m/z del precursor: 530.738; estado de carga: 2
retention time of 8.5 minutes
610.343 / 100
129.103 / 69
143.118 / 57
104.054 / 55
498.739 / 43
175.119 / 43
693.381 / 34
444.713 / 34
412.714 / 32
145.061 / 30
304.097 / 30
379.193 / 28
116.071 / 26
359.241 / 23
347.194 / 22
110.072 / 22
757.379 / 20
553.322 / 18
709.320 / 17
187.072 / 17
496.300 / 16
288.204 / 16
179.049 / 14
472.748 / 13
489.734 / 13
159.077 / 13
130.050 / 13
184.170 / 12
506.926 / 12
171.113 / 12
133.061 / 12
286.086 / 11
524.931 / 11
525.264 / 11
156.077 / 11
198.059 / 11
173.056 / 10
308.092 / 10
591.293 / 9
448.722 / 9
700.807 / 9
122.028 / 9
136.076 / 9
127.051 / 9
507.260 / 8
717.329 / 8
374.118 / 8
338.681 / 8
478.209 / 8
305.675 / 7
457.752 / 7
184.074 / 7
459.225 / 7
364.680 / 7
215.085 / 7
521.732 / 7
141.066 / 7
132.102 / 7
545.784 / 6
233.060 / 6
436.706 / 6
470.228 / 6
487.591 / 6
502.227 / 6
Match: GDMM(+15.99)GGHAIR, 99%
Formula: C41H69N15O14S2 | Share of listed intensity explained: 54% | Bonds covered: 9 of 9 | Taxon: Mus musculus
Fragment ions: 104.054 = immonium M, 110.072 = immonium H, 145.061 = a2, 173.056 = b2, 175.119 = y1, 286.086 = b3-H2O, 288.204 = y2, 304.097 = b3, 305.675 = y6++, 347.194 = y7-CH4SO++, 359.241 = y3, 379.193 = y7++, 412.714 = y8-CH4SO++, 444.713 = y8++, 470.228 = y9-CH4SO++, 496.300 = y4, 498.739 = precursor-CH4SO++, 502.227 = y9++, 521.732 = precursor-H2O++, 553.322 = y5, 610.343 = y6, 693.381 = y7-CH4SO, 757.379 = y7

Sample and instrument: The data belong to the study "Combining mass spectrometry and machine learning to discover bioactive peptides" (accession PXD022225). The sample derives from Mus musculus. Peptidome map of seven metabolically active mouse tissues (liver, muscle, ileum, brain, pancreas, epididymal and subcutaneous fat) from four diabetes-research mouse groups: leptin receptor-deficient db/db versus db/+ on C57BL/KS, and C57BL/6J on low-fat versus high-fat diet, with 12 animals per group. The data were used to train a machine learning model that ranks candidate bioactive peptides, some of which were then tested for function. The sample: material: liver; strain: C57BL/KS; genotype: Lepr db/+; health: lean control; time: age 15 weeks. Note that the peptides were measured with no protease digestion. The fragmentation method was HCD.